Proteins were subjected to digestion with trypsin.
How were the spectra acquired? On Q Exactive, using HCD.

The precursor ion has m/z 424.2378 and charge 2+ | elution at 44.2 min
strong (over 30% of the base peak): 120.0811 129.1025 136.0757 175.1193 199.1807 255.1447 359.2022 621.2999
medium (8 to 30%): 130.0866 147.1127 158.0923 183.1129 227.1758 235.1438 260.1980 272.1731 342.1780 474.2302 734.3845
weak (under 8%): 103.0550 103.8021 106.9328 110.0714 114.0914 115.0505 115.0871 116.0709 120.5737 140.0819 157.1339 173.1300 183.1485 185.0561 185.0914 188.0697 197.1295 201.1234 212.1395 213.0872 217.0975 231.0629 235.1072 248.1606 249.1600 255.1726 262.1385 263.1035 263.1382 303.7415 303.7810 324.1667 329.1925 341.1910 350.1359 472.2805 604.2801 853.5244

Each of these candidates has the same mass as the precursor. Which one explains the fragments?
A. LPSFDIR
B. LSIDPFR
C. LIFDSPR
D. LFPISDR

Select C (LIFDSPR). The matched b and y ions number 2 for A, 3 for B, 7 for C and 2 for D.

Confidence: 0.99
Matched peaks: 175.12 y1 | 272.17 y2 | 359.20 y3 | 474.23 y4 | 621.30 y5 | 734.38 y6 | 227.18 b2 | 158.09 y1-NH3 | 255.14 y2-NH3 | 341.19 y3-H2O | 342.18 y3-NH3 | 199.18 a2 | 185.09 int SP | 235.11 int FD-CO | 263.10 int FD | 350.14 int FDS | 120.08 imm(F)